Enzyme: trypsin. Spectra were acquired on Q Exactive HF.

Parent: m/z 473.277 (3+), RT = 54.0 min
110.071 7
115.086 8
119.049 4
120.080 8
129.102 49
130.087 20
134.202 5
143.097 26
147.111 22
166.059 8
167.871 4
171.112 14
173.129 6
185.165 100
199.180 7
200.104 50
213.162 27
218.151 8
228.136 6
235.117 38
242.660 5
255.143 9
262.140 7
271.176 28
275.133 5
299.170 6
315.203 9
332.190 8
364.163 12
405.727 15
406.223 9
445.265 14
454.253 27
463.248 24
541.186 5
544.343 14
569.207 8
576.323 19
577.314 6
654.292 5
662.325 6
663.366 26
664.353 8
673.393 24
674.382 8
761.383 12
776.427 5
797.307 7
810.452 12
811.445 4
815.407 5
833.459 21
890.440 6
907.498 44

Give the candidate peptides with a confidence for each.
1) LVAAGVPHEVLNAK | very strong

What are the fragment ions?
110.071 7 immonium H
115.086 8 ?
119.049 4 ?
120.080 8 ?
129.102 49 y_1-18
130.087 20 y_1-17
134.202 5 ?
143.097 26 ?
147.111 22 y_1
166.059 8 ?
167.871 4 ?
171.112 14 ?
173.129 6 ?
185.165 100 a_2
199.180 7 ?
200.104 50 int AAG
213.162 27 b_2
218.151 8 y_2
228.136 6 int AGV
235.117 38 ?
242.660 5 ?
255.143 9 ?
262.140 7 ?
271.176 28 ?
275.133 5 ?
299.170 6 int LNA
315.203 9 ?
332.190 8 y_3
364.163 12 int PHE
405.727 15 y_7^2
406.223 9 ?
445.265 14 ?
454.253 27 y_8^2
463.248 24 ?
541.186 5 ?
544.343 14 y_5
569.207 8 ?
576.323 19 ?
577.314 6 ?
654.292 5 ?
662.325 6 ?
663.366 26 ?
664.353 8 ?
673.393 24 y_6
674.382 8 ?
761.383 12 ?
776.427 5 ?
797.307 7 ?
810.452 12 y_7
811.445 4 ?
815.407 5 ?
833.459 21 ?
890.440 6 ?
907.498 44 y_8

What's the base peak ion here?
Assignment for m/z 185.165: a_2, i.e. the first 2 residues (LV), charge 1+, minus CO.